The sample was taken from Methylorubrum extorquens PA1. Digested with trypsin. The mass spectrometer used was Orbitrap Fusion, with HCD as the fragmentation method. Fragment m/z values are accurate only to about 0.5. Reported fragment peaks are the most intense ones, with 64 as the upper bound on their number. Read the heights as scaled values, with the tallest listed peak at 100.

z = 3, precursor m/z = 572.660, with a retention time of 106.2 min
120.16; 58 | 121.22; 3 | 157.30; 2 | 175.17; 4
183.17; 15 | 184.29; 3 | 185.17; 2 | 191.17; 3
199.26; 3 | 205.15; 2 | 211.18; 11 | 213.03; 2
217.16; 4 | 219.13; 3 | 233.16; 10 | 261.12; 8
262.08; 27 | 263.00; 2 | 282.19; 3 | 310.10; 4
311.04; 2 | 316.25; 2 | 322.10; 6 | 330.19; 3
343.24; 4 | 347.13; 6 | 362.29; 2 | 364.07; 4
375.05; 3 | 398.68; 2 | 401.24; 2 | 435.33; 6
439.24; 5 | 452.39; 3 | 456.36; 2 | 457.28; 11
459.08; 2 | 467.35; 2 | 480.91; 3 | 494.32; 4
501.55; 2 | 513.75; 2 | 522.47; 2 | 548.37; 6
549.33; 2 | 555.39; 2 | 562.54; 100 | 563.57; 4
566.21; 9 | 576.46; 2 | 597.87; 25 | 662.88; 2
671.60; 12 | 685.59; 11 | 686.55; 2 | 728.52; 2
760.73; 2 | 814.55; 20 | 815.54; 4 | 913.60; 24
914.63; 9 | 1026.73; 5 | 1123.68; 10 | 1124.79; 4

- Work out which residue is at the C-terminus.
  Arginine (R).

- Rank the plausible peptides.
  GGFLFAPIVEHLLFR
Est. probability: 0.99

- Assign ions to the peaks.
  m/z 562.54: y9^2
m/z 120.16: immonium F
m/z 262.08: b3
m/z 597.87: y10^2
m/z 913.60: y7
m/z 814.55: y6
m/z 671.60: y11^2
m/z 457.28: y7^2
m/z 685.59: y5
m/z 1123.68: y9
m/z 914.63: y7+i
m/z 322.10: y2
m/z 548.37: y4
m/z 435.33: y3
m/z 1026.73: y8
m/z 175.17: y1
m/z 1124.79: y9+i
m/z 494.32: a5
m/z 815.54: y6+i
m/z 686.55: y5+i
m/z 549.33: y4+i

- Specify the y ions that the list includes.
  y1, y2, y3, y4, y5, y6, y7, y8, y9, y10 and y11.

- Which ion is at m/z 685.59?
  For m/z 685.59, the assignment is y5: the last 5 residues (HLLFR), charge 1+.

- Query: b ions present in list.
  b3.

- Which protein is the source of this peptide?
  Plasmid encoded RepA protein (KEC54_22070, A0AAX3WCW9), residues 25 to 39; the same sequence is also encoded elsewhere (other genes: 1).